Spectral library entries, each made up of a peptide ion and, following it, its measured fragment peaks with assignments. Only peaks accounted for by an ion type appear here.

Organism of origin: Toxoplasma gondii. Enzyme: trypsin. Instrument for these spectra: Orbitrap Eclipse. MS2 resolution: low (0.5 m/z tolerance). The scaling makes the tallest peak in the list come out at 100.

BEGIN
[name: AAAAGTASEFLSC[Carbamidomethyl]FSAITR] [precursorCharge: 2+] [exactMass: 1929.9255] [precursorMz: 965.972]
# peak_mz,rel. int.,label
143.1,24,b2
175.1,17,y1
214.1,41,b3
276.2,25,y2
285.2,17,b4
342.1,14,b5
372.3,17,y3-NH3
389.3,19,y3
425.3,32,b6-H2O
426.2,11,b6-H2O isotope
443.3,15,b6
460.2,15,y4
496.3,24,b7-H2O
514.3,13,b7
547.3,23,y5
694.4,29,y6
695.5,12,y6 isotope
854.6,33,y7
855.6,12,y7 isotope
877.4,14,b10
941.5,100,y8
942.6,44,y8 isotope
1054.6,47,y9
1055.7,38,y9 isotope
1201.7,70,y10
1202.7,53,y10 isotope
1330.8,20,y11
1417.8,68,y12
1418.8,64,y12 isotope
1488.8,42,y13
1489.9,42,y13 isotope
1590.0,12,y14
1646.9,29,y15
1648.0,20,y15 isotope
END
Assignment confidence: very strong

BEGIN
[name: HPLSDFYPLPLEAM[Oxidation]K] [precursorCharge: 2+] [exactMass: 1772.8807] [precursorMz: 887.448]
# peak_mz,rel. int.,label
120.1,23,imm F
129.1,24,y1-H2O
136.0,25,imm Y
147.1,17,y1
235.1,99,b2
294.2,24,y2
330.2,52,b3-H2O
348.2,15,b3
365.2,31,y3
494.4,30,y4
532.3,23,b5-H2O
550.4,13,b5
584.5,14,b10++
697.4,17,b6
704.4,48,y6
705.4,58,b12++
860.5,29,b7
861.6,17,b7 isotope
878.8,100,precursor-H2O++
914.6,41,y8
915.6,29,y8 isotope
1052.6,40,b9-H2O
1070.7,35,b9
1071.7,30,b9 isotope
1391.9,14,b12-H2O
END
Assignment confidence: very strong

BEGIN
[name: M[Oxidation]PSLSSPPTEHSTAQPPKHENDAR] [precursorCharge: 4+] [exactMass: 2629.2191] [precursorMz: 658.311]
# peak_mz,rel. int.,label
110.0,12,imm H
175.2,12,y1
245.0,16,b2
246.2,54,y2
475.4,15,y4
671.6,100,y18+++
726.0,29,y13++
741.3,15,y6
1063.6,10,y9
END
Assignment confidence: very strong

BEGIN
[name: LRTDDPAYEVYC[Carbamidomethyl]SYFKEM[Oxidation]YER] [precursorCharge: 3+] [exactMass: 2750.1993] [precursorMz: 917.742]
# peak_mz,rel. int.,label
120.1,24,imm F
136.1,75,imm Y
175.1,42,y1
467.0,30,b8++
510.1,18,y7++
531.5,40,b9++ or y11+++
601.4,100,b5
602.4,30,b5 isotope
680.4,21,b6-H2O
743.4,23,y5
769.5,57,b7
770.6,23,b7 isotope
787.4,25,y11-H2O++
796.6,30,y11++
853.5,16,y6-H2O
871.5,32,y6
911.9,44,precursor-H2O+++
932.6,24,b8
1018.6,28,y7
1061.6,81,b9
1062.6,42,b9 isotope
1076.2,36,y16++
1133.7,17,y17++
1160.7,39,b10
1161.6,35,b10 isotope
1268.7,23,y9
1323.7,19,b11
1428.7,17,y10
1429.8,17,y10 isotope
END
Assignment confidence: very strong

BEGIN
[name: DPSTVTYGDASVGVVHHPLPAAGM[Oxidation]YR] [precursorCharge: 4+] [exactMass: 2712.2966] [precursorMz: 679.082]
# peak_mz,rel. int.,label
110.0,9,imm H
136.1,18,imm Y
185.1,28,a2
213.1,15,b2
282.2,17,b3-H2O
300.2,13,b3
391.4,78,y7++
401.3,9,b4
482.3,23,b5-H2O
483.2,8,b5-H2O isotope
500.3,11,b5
583.4,9,b6-H2O
601.4,21,b6
613.4,19,y5
614.4,9,y5 isotope
732.7,9,y13++
746.5,9,b7-H2O
761.1,100,y14++
764.4,11,b7
781.4,57,y7
782.4,21,y7 isotope
810.7,36,y15++
854.3,35,y16++
889.8,16,y17++
936.5,16,b9
947.3,12,y18++
975.8,45,y19++
991.6,45,y9
992.6,34,y9 isotope
1007.6,9,b10
1057.4,34,y20++
1094.7,8,b11
1107.9,10,y21++
1128.6,11,y10
1129.7,9,y10 isotope
END
Assignment confidence: very strong

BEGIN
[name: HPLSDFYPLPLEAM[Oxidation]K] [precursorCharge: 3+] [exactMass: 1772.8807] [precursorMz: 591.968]
# peak_mz,rel. int.,label
120.1,24,imm F
136.1,100,imm Y
183.2,33,y3++
235.2,17,b2
352.8,33,y6++
365.2,10,y3
476.3,5,y4-H2O
479.4,16,b8++
494.3,11,y4
530.4,10,y9-H2O++
532.4,8,b5-H2O
550.3,20,b5
551.3,5,b5 isotope
679.4,24,b6-H2O
686.4,7,y6-H2O
697.4,73,b6
698.4,26,b6 isotope
704.4,99,y6
705.4,31,y6 isotope
817.5,6,y7
860.5,82,b7
861.5,34,b7 isotope
914.6,33,y8
915.6,14,y8 isotope
1070.6,9,b9
END
Assignment confidence: very strong